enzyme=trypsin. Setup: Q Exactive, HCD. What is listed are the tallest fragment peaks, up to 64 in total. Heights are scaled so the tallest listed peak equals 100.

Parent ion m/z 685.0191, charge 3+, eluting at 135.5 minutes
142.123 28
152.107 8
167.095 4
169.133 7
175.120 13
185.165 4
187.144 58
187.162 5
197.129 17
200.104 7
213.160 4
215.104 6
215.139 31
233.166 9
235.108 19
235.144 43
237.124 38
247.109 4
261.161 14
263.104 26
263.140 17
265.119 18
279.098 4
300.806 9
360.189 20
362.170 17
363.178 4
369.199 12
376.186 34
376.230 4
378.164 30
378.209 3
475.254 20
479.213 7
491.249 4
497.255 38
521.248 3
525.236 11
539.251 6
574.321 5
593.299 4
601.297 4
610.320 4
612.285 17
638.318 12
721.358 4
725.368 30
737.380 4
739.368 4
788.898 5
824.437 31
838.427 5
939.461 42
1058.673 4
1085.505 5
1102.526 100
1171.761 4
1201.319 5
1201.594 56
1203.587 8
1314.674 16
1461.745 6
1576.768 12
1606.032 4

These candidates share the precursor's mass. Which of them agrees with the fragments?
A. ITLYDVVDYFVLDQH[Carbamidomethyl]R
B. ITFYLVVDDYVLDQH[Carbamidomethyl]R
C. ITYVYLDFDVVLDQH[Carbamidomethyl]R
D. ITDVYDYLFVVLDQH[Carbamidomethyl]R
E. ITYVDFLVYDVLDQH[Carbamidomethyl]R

E. How many b and y ions does each candidate match? 7 for A, 8 for B, 12 for C, 8 for D and 18 for E.

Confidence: 0.90
Peak assignments:
| m/z | ion |
|---|---|
| 175.120 | y1 |
| 185.165 | int LV-CO |
| 187.144 | a2 |
| 197.129 | b2-H2O |
| 213.160 | int LV |
| 215.104 | int VD |
| 215.139 | b2 |
| 233.166 | int FL-CO |
| 235.108 | int DF-CO |
| 235.144 | int YV-CO |
| 237.124 | int TY-CO |
| 247.109 | int TY-H2O |
| 261.161 | int FL |
| 263.104 | int DF |
| 263.140 | int YV |
| 265.119 | int TY |
| 279.098 | int YD |
| 360.189 | b3-H2O |
| 362.170 | int VDF |
| 369.199 | y2 |
| 376.186 | int DFL |
| 378.164 | int YVD |
| 378.209 | b3 |
| 475.254 | int VDFL |
| 479.213 | int TYVD |
| 491.249 | int LVYD |
| 497.255 | y3 |
| 525.236 | int YVDF |
| 601.297 | y9 2+ |
| 612.285 | y4 |
| 721.358 | b6-H2O |
| 725.368 | y5 |
| 739.368 | b6 |
| 788.898 | y12 2+ |
| 824.437 | y6 |
| 838.427 | y13 2+ |
| 939.461 | y7 |
| 1085.505 | y8-NH3 |
| 1102.526 | y8 |
| 1201.594 | y9 |
| 1314.674 | y10 |
| 1461.745 | y11 |
| 1576.768 | y12 |